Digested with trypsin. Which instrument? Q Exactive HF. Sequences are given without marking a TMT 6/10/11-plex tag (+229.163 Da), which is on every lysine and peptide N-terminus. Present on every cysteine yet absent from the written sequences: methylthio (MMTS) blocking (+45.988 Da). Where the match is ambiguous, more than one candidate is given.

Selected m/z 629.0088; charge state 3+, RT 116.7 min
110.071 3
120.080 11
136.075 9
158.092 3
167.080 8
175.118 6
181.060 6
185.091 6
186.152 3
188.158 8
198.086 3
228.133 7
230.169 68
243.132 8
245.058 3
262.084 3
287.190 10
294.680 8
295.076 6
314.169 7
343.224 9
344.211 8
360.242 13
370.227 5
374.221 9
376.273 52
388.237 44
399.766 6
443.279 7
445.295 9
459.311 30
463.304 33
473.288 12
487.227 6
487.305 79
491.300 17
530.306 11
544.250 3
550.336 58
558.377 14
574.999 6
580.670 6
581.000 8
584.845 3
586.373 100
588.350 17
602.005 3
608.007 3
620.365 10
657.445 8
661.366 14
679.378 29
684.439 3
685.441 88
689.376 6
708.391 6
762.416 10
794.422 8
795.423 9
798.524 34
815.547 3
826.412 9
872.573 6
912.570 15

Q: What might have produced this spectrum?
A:
* GTVVVLNM[+15.9949]M[+15.9949]ESSK 99%

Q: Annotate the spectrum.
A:
586.373,b4
685.441,b5
487.305,b3
230.169,tag ion
550.336,y3
376.273,y1
388.237,b2
798.524,b6
463.304,y2
459.311,a3
679.378,y4
912.570,b7
661.366,y4-H2O
558.377,a4
360.242,a2
287.190,b1
762.416,y5-CH4SO
445.295,y2-H2O
826.412,y5
657.445,a5
228.133,int LN
487.227,y6++
295.076,int M[+15.9949]M[+15.9949]
370.227,b2-H2O
262.084,int NM[+15.9949]
544.250,y7++

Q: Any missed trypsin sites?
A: Missed cleavages: none.

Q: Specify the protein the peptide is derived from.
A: Protein unc-45 homolog A (Unc45a, Q32PZ3, Rattus norvegicus), residues 882 to 894.

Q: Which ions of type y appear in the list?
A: y1, y2, y3, y4, y5, y6 and y7.